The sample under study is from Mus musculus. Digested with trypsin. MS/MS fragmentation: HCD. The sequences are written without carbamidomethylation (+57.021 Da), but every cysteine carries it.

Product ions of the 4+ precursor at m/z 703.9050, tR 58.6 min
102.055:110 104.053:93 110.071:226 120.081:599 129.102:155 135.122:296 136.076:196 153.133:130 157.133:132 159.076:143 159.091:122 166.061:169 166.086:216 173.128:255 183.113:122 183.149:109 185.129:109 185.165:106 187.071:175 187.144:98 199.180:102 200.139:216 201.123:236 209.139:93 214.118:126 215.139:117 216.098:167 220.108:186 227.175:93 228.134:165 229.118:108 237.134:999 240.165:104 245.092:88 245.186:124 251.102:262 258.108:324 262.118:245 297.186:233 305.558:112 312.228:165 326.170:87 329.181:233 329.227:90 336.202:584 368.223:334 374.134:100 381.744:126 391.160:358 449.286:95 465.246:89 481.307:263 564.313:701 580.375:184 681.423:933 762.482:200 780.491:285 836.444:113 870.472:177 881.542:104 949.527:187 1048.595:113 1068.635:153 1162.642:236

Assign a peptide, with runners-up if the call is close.
  VHVIDPPK[Label:13C(6)]IILDGLDADNTVTVIAGSK[Label:13C(6)] (confidence 99%)

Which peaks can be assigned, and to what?
237.134 b2, 681.423 y7, 564.313 b5, 336.202 b3, 368.223 y4, 135.122 y1-H2O, 780.491 y8, 481.307 y5, 173.128 internal-TV-CO, 201.123 internal-TV, 297.186 y3, 329.181 internal-IAGS, 110.071 immonium H, 762.482 y8-H2O, 580.375 y6, 187.071 internal-DA, 216.098 internal-NT, 159.076 internal-DA-CO, 157.133 internal-IA-CO, 153.133 y1, 381.744 y8-H2O++, 183.113 internal-TV-H2O, 185.129 internal-IA, 229.118 internal-ID, 240.165 y2, 881.542 y9, 199.180 internal-II-CO, 449.286 b4, 209.139 a2, 227.175 internal-II, 329.227 internal-PPK[Label:13C(6)], 465.246 internal-HVID, 326.170 internal-IDP

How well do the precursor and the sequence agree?
Expected m/z 703.9019; deviation +4.4 ppm.